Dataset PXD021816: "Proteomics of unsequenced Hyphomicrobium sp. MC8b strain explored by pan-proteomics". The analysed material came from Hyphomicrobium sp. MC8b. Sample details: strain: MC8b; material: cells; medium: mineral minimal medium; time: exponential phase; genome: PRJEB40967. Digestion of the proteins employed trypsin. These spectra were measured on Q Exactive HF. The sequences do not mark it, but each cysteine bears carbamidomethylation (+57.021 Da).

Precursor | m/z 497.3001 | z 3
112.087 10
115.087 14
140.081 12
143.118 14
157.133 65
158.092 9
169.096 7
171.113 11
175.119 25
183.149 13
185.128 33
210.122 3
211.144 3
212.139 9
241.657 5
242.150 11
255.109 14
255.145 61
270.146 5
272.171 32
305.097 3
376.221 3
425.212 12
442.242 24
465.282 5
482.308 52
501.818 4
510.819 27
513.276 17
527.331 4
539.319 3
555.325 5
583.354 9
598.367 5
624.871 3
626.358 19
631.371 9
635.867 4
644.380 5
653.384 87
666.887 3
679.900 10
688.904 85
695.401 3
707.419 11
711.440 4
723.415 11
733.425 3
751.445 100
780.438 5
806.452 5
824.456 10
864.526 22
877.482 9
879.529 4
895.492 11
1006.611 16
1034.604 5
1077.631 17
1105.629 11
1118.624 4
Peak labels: y1 +R (175.119); y2 +P (272.171); y4 +PL (482.308); y4++ (241.657); y5 +T (583.354); y7 +PA (751.445); y7++ (376.221); y8 +I (864.526); y9++ +R (510.819); y11++ +LD (624.871); y12++ +G (653.384); y13++ +A (688.904); b2 +IA (185.128); b3 +G (242.150); b6 +LDR (626.358); b11 (1105.629); y1-NH3 (158.092); y2-NH3 (255.145); y4-NH3 (465.282); y7-H2O (733.425); y9-H2O++ (501.818); y10-NH3 (1118.624); y12-H2O++ (644.380); y13-H2O++ (679.900); a2 (157.133); a6 (598.367); int. GL-CO (143.118); int. PA (169.096); int. GL (171.113); int. IP-CO (183.149); int. IP (211.144); int. PAT (270.146); int. GLDR (442.242); imm(R-NH3) (112.087)
Proposed peptide: IAGLDRIPATPLPR
Confidence in the match: 0.99
Mods: none
Theoretical neutral mass: 1488.8776 Da
Observed mass: 1488.878 Da